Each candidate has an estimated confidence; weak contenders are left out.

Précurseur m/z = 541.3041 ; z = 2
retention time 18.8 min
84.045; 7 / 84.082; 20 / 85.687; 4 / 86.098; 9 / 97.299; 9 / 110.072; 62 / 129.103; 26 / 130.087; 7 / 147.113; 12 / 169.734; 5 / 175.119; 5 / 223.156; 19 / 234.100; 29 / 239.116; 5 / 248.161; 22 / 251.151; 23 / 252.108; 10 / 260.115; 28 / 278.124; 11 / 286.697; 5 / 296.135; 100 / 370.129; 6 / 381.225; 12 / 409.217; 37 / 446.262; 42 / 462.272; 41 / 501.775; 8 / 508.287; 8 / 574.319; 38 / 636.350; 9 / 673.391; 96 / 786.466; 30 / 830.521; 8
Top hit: GTHIVGAPTTK (99%)
Elemental formula: C47H80N14O15
Precursor mass error: +0.8 ppm
Share of listed intensity explained: 83%
Bond coverage: 7 of 10
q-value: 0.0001
Neutral mass: 1080.594 Da
What each peak is:
147.113  y1
248.161  y2
446.262  y4
574.319  y6
673.391  y7
786.466  y8
462.272  y9²⁺
296.135  b3
409.217  b4
508.287  b5
636.350  b7
129.103  y1-H2O
130.087  y1-NH3
278.124  b3-H2O
381.225  a4
223.156  internal-HI-CO
239.116  internal-TH
251.151  internal-HI
84.082  imm(K-NH3)
86.098  imm(L/I)
110.072  imm(H)

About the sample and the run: Organism of origin: Toxoplasma gondii GT1. Proteins were proteolysed with trypsin. Data were collected on Q Exactive Plus.